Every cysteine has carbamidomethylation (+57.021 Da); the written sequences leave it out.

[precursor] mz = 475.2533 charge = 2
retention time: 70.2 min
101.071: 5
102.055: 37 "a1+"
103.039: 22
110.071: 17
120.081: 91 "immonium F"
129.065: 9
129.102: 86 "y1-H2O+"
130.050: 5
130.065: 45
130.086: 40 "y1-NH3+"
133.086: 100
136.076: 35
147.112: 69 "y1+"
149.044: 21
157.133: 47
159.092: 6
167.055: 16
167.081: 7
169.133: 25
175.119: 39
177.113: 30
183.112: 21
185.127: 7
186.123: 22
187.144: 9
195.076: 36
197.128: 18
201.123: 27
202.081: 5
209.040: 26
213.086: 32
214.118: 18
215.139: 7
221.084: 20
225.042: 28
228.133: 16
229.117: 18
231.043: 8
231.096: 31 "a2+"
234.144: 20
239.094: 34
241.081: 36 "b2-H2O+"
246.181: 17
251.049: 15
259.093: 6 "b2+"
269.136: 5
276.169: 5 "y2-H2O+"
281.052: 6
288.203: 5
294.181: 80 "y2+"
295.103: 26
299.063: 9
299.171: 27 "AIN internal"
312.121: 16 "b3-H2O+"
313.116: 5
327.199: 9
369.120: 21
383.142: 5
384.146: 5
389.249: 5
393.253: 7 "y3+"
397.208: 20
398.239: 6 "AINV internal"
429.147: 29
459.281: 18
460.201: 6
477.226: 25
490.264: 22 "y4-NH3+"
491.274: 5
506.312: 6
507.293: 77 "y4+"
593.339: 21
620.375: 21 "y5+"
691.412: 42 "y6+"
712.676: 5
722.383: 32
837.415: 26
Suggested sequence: EEAINVFK (confidence 99%)
Modifications: none; Error: +0.4 ppm; Matched intensity: 38%; Bond coverage: 6 of 7; Precursor neutral mass: 948.492 Da; Residues the ladder does not order: none
Probably co-isolated: LDESIAFR [z=2] - 175.119 y1+; 229.117 b2+; 506.312 y4+; 593.339 y5+; 722.383 y6+; 837.415 y7+

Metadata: Cleaved with trypsin. Instrument used: Q Exactive HF. Fragmentation used: HCD.